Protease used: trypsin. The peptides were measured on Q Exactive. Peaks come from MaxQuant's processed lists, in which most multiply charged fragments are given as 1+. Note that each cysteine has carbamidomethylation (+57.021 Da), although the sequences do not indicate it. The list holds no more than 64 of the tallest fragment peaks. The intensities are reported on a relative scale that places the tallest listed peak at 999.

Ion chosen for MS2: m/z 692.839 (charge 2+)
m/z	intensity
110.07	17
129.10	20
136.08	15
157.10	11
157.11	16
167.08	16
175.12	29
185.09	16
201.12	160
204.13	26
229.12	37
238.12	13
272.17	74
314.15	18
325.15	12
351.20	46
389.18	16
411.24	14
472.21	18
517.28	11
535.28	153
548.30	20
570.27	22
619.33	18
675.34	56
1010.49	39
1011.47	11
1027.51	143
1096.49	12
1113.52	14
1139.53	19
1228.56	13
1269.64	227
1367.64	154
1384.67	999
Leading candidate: DIEGGNYAHRPR
Posterior probability: 0.90
PTMs: none
Molecular formula: C58H89N21O19
Share of listed intensity explained: 74%
Bond coverage: 5 of 11
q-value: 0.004
Ions assigned: imm. H at 110.07; imm. Y at 136.08; y1-H2O+ at 157.11; y1+ at 175.12; a2+ at 201.12; b2+ at 229.12; y2+ at 272.17; y3-NH3+ at 411.24; y4-NH3+ at 548.30; y10-NH3++ at 570.27; y9-NH3+ at 1010.49; y9+ at 1027.51; b10-NH3+ at 1096.49; y10-NH3+ at 1139.53; y11+ at 1269.64; p+ at 1384.67